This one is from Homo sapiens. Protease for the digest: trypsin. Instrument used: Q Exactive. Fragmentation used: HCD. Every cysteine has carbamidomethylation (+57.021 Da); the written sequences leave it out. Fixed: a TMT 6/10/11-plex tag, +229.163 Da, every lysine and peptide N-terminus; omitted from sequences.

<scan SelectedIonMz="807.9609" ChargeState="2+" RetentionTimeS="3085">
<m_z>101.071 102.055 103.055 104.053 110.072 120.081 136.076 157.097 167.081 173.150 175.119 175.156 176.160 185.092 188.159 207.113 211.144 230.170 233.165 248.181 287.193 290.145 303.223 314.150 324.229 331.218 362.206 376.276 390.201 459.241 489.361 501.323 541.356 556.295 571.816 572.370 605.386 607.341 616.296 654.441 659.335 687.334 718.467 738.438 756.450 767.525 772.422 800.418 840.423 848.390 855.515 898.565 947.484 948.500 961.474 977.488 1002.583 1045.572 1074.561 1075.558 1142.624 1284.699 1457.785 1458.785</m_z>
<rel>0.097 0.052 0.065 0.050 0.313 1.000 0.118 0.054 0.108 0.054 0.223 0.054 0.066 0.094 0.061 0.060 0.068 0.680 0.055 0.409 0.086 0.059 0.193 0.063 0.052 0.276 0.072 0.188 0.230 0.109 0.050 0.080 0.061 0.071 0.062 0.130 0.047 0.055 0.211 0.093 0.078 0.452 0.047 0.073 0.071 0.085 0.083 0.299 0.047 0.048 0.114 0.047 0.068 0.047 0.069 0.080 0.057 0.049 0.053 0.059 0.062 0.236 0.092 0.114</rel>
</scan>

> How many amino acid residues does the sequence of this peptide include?
The peptide is 12 residues long.

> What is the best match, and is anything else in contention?
TPLLLMLGQEDR
Match probability: 99%

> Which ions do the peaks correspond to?
101.071 = immonium Q, 102.055 = immonium E, 104.053 = immonium M, 175.119 = y1, 230.170 = intact tag, 290.145 = y2, 303.223 = a1, 331.218 = b1, 541.356 = b3, 654.441 = b4, 767.525 = b5, 848.390 = y7, 898.565 = b6, 961.474 = y8, 1074.561 = y9, 1075.558 = y9 isotope, 1284.699 = y11

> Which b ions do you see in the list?
b1, b3, b4, b5 and b6.